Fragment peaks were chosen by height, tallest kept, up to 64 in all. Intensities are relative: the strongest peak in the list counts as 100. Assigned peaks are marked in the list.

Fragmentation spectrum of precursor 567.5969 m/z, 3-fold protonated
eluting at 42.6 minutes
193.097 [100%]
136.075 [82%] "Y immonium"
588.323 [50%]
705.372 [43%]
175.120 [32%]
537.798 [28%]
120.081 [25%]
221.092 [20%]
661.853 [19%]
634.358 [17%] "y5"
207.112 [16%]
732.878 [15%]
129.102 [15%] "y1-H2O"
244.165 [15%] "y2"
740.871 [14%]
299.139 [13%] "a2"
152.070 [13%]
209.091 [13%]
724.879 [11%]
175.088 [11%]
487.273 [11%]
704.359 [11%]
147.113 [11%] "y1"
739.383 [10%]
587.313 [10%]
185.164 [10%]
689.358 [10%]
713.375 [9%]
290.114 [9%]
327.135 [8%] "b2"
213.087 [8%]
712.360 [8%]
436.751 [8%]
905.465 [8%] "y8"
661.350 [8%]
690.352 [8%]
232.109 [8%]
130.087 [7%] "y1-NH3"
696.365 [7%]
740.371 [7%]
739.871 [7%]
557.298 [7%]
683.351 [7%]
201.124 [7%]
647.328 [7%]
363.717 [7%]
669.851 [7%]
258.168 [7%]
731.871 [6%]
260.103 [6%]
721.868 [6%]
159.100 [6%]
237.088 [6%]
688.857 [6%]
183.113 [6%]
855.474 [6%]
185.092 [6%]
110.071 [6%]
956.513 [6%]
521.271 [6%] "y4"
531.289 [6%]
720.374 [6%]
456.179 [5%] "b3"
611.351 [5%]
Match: YYEQPDN(+0.98)GVLNYPK (prob. 0.85)
PTMs: deamidation on N7
Molecular formula: C78H109N17O26
Monoisotopic mass: 1699.7730 Da
Mass error: -2.4 ppm
Intensity explained: 21%
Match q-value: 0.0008

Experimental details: The study covers Homo sapiens and Mus musculus. The sample: strain: C57BL/6; material: cerebellum; genotype: Sacs knockout; extract: whole tissue lysate (8 M urea); method: Orbitrap Exploris 480. Protein digestion was performed with trypsin. These are HCD spectra.